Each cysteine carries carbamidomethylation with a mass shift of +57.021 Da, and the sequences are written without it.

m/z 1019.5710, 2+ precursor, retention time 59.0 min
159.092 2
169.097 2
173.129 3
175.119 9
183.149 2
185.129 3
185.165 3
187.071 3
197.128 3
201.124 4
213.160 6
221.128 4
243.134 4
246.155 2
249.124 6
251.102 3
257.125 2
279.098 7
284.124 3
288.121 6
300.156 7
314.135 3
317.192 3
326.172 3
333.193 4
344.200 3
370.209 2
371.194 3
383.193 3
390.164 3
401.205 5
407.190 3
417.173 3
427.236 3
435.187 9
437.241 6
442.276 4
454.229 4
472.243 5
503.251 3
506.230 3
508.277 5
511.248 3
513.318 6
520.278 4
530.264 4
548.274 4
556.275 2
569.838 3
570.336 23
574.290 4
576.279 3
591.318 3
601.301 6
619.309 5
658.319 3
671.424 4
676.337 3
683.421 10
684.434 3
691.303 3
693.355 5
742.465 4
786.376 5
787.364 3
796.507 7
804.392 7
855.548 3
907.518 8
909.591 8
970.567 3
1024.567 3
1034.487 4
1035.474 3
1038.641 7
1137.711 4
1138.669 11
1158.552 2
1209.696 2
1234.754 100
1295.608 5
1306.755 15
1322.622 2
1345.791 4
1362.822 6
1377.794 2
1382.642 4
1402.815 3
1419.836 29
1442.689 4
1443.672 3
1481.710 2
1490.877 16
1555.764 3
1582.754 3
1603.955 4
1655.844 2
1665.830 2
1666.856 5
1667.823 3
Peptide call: FTGELAGQPVELLLGPVAAR [confident]
Mods: none | Calculated monoisotopic mass: 2037.1259 Da | Share of listed intensity explained: 63% | Observed mass: 2037.127 Da
Annotation:
* 175.12 = y1 +R
* 246.16 = y2 +A
* 317.19 = y3 +A
* 513.32 = y5 +PV
* 570.34 = y6 +G
* 683.42 = y7 +L
* 796.51 = y8 +L
* 909.59 = y9 +L
* 1038.64 = y10 +E
* 1137.71 = y11 +V
* 1234.75 = y12 +P
* 1362.82 = y13 +Q
* 1419.84 = y14 +G
* 1490.88 = y15 +A
* 1603.96 = y16 +L
* 249.12 = b2 +FT
* 435.19 = b4 +GE
* 548.27 = b5 +L
* 619.31 = b6 +A
* 676.34 = b7 +G
* 804.39 = b8 +Q
* 1345.79 = y13-NH3
* 1402.82 = y14-NH3
* 417.17 = b4-H2O
* 530.26 = b5-H2O
* 601.30 = b6-H2O
* 658.32 = b7-H2O
* 786.38 = b8-H2O
* 787.36 = b8-NH3
* 221.13 = a2
* 520.28 = a5
* 591.32 = a6
* 185.13 = int(LA)
* 187.07 = int(GE)
* 197.13 = int(PV)
* 243.13 = int(EL)
* 257.13 = int(AGQ)
* 288.12 = int(TGE)
* 300.16 = int(GEL)
* 326.17 = int(PVE)
* 370.21 = int(LAGQ)
* 371.19 = int(GELA)
* 401.21 = int(TGEL)
* 454.23 = int(QPVE)
Probably mixed in: IVMLTVSDEESDLFEAIK, charge 2, m/z 1020.02; its peaks: b2 213.16, b3 344.20, y11 1295.61, y12 1382.64, y13 1481.71, y14 1582.75

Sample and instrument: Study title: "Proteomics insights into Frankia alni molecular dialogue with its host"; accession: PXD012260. organism=Frankia alni ACN14a. The protein sample was treated with trypsin for digestion. Data were collected on Q Exactive.